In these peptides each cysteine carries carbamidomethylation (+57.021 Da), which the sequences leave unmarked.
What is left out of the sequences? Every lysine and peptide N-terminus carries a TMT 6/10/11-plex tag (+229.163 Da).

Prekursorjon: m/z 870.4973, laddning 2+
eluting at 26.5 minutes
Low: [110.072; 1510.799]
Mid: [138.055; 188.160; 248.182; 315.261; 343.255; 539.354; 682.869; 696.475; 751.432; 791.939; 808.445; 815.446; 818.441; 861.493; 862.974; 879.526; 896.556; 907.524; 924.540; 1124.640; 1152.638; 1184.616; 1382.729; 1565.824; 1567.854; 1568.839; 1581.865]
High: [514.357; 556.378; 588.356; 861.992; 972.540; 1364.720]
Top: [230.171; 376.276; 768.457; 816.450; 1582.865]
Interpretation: LGRPDGVPMPDK
Conf.: firm
Mods: only the fixed ones
Calculated monoisotopic mass: 1738.9806 Da
Share of listed intensity explained: 76%
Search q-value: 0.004
Precursor neutral mass: 1738.980 Da
Residues the ladder does not order: G2-R3, P4-D5, G6-V7, P8-M9, P10-D11
Assignments: 230.171 = whole tag | 315.261 = a1 | 343.255 = b1 | 376.276 = y1 | 539.354 = b3-NH3 | 556.378 = b3 | 588.356 = y3 | 682.869 = b11++ | 751.432 = b5-NH3 | 768.457 = b5 | 808.445 = b6-NH3 | 816.450 = y5 | 861.493 = p-H2O++ | 861.992 = p-NH3++ | 896.556 = a7 | 907.524 = b7-NH3 | 924.540 = b7 | 972.540 = y7 | 1124.640 = a9 | 1152.638 = b9 | 1184.616 = y9 | 1364.720 = b11

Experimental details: The sample comes from Homo sapiens. Sample conditions: run type: fraction series; material: synovial tissue; mixed groups: rheumatoid arthritis pools and osteoarthritis pools; extract: high pH reversed-phase peptide fraction. Digestion was done with trypsin. Instrument: Q Exactive; fragmentation: HCD.